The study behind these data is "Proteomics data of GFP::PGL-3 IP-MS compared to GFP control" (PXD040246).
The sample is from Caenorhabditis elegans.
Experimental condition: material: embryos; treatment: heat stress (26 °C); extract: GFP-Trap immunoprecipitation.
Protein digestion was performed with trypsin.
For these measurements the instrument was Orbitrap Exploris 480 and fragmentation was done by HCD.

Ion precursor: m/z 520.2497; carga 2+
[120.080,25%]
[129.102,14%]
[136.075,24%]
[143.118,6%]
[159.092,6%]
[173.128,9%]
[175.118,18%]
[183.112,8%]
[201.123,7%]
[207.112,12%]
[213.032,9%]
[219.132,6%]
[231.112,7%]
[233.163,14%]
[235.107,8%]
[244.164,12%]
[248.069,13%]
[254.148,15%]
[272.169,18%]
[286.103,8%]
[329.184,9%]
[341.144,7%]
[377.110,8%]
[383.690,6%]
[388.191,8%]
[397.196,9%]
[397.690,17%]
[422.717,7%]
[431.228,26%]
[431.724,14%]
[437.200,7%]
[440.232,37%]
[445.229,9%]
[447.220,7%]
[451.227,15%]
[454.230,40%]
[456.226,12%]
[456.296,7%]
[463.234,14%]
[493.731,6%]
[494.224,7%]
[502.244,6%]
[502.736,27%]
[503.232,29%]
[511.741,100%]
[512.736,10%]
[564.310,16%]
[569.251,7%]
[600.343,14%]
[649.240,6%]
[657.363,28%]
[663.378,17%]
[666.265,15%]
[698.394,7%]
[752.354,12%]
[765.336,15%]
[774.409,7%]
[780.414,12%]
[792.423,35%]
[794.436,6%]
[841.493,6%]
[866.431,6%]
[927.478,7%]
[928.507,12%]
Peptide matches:
* SC(cam)EVLFER 98%
Modifications: carbamidomethylation on C2 | Elemental formula: C44H70N12O15S | Monoisotopic mass: 1038.4804 Da | Mass error: +4.2 ppm | Taxon: Caenorhabditis elegans | Residues whose order the peaks leave open: S1-C2, F6-E7
Fragment matches:
120.080: imm. F
175.118: y1
248.069: b2
377.110: b3
451.227: y3
564.310: y4
663.378: y5
774.409: y6-H2O
792.423: y6